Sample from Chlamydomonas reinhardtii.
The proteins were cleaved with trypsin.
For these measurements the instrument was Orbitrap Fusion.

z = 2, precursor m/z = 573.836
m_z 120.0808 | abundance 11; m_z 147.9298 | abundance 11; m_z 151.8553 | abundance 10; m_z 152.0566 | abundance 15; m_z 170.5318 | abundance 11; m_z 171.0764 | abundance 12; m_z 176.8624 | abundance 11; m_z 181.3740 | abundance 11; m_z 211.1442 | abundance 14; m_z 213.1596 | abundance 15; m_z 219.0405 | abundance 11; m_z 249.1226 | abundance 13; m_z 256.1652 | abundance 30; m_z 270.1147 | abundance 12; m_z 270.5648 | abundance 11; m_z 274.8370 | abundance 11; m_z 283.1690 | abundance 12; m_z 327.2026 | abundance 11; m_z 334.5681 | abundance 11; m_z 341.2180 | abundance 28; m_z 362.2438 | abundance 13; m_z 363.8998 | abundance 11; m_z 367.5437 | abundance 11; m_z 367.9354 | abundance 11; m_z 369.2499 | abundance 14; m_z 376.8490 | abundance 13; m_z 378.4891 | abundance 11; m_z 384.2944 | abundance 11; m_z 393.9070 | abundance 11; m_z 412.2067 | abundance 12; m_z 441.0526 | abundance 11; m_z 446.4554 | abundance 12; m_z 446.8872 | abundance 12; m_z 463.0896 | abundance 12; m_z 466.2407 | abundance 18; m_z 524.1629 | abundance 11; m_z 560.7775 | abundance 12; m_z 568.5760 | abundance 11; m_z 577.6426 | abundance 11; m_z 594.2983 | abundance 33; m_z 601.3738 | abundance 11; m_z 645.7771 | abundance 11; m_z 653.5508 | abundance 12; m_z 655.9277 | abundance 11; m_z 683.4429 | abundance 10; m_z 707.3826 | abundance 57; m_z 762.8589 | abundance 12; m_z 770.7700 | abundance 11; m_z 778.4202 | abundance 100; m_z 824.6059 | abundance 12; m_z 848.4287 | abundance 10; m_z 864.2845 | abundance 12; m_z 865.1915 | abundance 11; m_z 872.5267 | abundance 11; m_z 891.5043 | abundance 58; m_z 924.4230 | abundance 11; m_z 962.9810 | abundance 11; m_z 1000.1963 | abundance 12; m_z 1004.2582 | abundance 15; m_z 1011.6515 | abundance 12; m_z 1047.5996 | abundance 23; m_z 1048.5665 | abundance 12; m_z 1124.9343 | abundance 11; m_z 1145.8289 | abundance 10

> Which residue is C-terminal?
Arginine [R].

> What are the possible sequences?
VGVLALQGSFR
Chance of being right: 99%

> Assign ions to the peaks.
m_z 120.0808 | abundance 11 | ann imm F; m_z 147.9298 | abundance 11 | ann ?; m_z 151.8553 | abundance 10 | ann ?; m_z 152.0566 | abundance 15 | ann ?; m_z 170.5318 | abundance 11 | ann ?; m_z 171.0764 | abundance 12 | ann ?; m_z 176.8624 | abundance 11 | ann ?; m_z 181.3740 | abundance 11 | ann ?; m_z 211.1442 | abundance 14 | ann ?; m_z 213.1596 | abundance 15 | ann ?; m_z 219.0405 | abundance 11 | ann ?; m_z 249.1226 | abundance 13 | ann ?; m_z 256.1652 | abundance 30 | ann b3; m_z 270.1147 | abundance 12 | ann ?; m_z 270.5648 | abundance 11 | ann ?; m_z 274.8370 | abundance 11 | ann ?; m_z 283.1690 | abundance 12 | ann ?; m_z 327.2026 | abundance 11 | ann ?; m_z 334.5681 | abundance 11 | ann ?; m_z 341.2180 | abundance 28 | ann internal-GVLA; m_z 362.2438 | abundance 13 | ann ?; m_z 363.8998 | abundance 11 | ann ?; m_z 367.5437 | abundance 11 | ann ?; m_z 367.9354 | abundance 11 | ann ?; m_z 369.2499 | abundance 14 | ann b4; m_z 376.8490 | abundance 13 | ann ?; m_z 378.4891 | abundance 11 | ann ?; m_z 384.2944 | abundance 11 | ann ?; m_z 393.9070 | abundance 11 | ann ?; m_z 412.2067 | abundance 12 | ann ?; m_z 441.0526 | abundance 11 | ann ?; m_z 446.4554 | abundance 12 | ann ?; m_z 446.8872 | abundance 12 | ann ?; m_z 463.0896 | abundance 12 | ann ?; m_z 466.2407 | abundance 18 | ann y4; m_z 524.1629 | abundance 11 | ann ?; m_z 560.7775 | abundance 12 | ann ?; m_z 568.5760 | abundance 11 | ann ?; m_z 577.6426 | abundance 11 | ann ?; m_z 594.2983 | abundance 33 | ann y5; m_z 601.3738 | abundance 11 | ann ?; m_z 645.7771 | abundance 11 | ann ?; m_z 653.5508 | abundance 12 | ann ?; m_z 655.9277 | abundance 11 | ann ?; m_z 683.4429 | abundance 10 | ann ?; m_z 707.3826 | abundance 57 | ann y6; m_z 762.8589 | abundance 12 | ann ?; m_z 770.7700 | abundance 11 | ann ?; m_z 778.4202 | abundance 100 | ann y7; m_z 824.6059 | abundance 12 | ann ?; m_z 848.4287 | abundance 10 | ann ?; m_z 864.2845 | abundance 12 | ann ?; m_z 865.1915 | abundance 11 | ann ?; m_z 872.5267 | abundance 11 | ann ?; m_z 891.5043 | abundance 58 | ann y8; m_z 924.4230 | abundance 11 | ann ?; m_z 962.9810 | abundance 11 | ann ?; m_z 1000.1963 | abundance 12 | ann ?; m_z 1004.2582 | abundance 15 | ann ?; m_z 1011.6515 | abundance 12 | ann ?; m_z 1047.5996 | abundance 23 | ann y10; m_z 1048.5665 | abundance 12 | ann ?; m_z 1124.9343 | abundance 11 | ann ?; m_z 1145.8289 | abundance 10 | ann ?

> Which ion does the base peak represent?
That's y7 at m/z 778.4202, in other words the last 7 residues (ALQGSFR), charge 1+.

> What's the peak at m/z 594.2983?
m/z 594.2983 is assigned as y5, that is, the last 5 residues (QGSFR), charge 1+.